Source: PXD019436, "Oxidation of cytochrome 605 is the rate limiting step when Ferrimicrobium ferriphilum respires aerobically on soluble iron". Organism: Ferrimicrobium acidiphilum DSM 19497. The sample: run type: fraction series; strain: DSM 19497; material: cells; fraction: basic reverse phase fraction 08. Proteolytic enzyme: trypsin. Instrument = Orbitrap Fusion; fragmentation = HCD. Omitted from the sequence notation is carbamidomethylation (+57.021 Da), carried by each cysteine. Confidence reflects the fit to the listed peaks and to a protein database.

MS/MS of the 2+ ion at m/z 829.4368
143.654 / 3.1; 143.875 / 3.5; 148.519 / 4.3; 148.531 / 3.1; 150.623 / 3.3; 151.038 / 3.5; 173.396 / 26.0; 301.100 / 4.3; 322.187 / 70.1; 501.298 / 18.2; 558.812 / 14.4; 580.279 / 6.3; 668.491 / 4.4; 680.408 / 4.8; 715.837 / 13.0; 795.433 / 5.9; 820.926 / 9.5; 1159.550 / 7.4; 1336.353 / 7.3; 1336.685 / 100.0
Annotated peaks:
322.187	y2
501.298	y8++
558.812	y9++
1336.685	b12
820.926	prec-NH3++
Proposed peptides:
1. ANQIDDRPVVIDFR (prob. 60%)